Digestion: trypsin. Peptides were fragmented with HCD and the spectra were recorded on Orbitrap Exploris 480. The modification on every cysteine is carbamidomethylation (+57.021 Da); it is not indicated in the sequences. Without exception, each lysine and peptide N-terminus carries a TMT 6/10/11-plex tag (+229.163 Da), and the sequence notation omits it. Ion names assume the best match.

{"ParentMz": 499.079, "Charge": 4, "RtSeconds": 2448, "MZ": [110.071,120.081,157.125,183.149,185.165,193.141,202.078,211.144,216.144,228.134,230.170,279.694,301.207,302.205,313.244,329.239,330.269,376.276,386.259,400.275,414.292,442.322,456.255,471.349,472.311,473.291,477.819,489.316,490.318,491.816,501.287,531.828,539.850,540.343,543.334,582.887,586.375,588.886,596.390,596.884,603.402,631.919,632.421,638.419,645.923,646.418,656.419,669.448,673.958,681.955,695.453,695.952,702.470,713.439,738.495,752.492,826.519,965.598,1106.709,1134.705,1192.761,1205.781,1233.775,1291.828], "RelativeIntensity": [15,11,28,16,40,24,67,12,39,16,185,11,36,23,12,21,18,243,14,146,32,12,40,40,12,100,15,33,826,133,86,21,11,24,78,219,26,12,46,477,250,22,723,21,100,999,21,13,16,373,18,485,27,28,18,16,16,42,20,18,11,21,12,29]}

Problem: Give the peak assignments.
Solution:
ion	m/z
internal PL-CO	183.149
internal PL	211.144
internal IN	228.134
intact tag	230.170
b1	301.207
y3++	302.205
y1	376.276
b2	414.292
y2-H2O	472.311
y2-NH3	473.291
y2	490.318
b7++	491.816
b8-NH3++	531.828
b8++	540.343
b3	543.334
y3-NH3	586.375
b9++	596.884
y3	603.402
y9-NH3++	632.421
b10++	646.418
b4	656.419
y10++	669.448
b11++	695.952
y4	702.470
b5	713.439
b12++	752.492
b6	826.519
b7-NH3	965.598
b9	1192.761
b10	1291.828

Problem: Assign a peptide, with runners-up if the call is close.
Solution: ALELGLRPLVVINK
Match confidence: confident
Also possible: none close

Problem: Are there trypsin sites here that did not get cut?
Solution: Missed sites: 0.

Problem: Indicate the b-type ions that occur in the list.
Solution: b1, b2, b3, b4, b5, b6, b7, b8, b9, b10, b11 and b12.

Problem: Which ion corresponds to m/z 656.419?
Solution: The ion b4 accounts for m/z 656.419: the first 4 residues (ALEL), charge 1+.